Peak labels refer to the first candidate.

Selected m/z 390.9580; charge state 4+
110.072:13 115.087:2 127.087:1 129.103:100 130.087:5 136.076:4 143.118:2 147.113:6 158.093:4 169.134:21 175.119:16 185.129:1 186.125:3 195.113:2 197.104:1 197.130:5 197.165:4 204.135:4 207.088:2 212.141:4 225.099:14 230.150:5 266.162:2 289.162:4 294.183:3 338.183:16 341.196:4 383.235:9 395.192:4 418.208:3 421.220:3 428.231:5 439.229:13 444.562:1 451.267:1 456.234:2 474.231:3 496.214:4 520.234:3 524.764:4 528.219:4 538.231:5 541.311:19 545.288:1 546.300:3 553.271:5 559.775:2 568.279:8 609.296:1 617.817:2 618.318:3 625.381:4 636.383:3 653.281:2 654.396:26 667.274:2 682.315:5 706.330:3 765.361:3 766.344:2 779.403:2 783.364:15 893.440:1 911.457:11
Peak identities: {"175.119": "y1", "338.183": "y2", "439.229": "y3", "553.271": "y4", "682.315": "y5", "783.364": "y6", "911.457": "y7", "456.234": "y7^2", "524.764": "y8^2", "568.279": "y9^2", "617.817": "y10^2", "444.562": "y11^3", "230.150": "b2", "158.093": "y1-NH3", "421.220": "y3-H2O", "765.361": "y6-H2O", "766.344": "y6-NH3", "893.440": "y7-H2O", "609.296": "y10-NH3^2", "212.141": "b2-H2O", "110.072": "imm(H)", "136.076": "imm(Y)", "618.318": "y10^2 isotope"}
Peptide matches: {"TKPVSHKTENTYR": "98%"}
Chemical formula: C67H109N21O22 | Mass error: -1.7 ppm | Protein match: Small subunit processome component 20 homolog (UTP20, O75691) | Protein positions: 3-15 | Precursor neutral mass: 1559.803 Da | Order not shown by the fragments: T1-K2

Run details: Sample source (organism): Homo sapiens. Sample details: material: cell line; strain: PEO1. The digestion used trypsin. The technique used to fragment the peptides was HCD.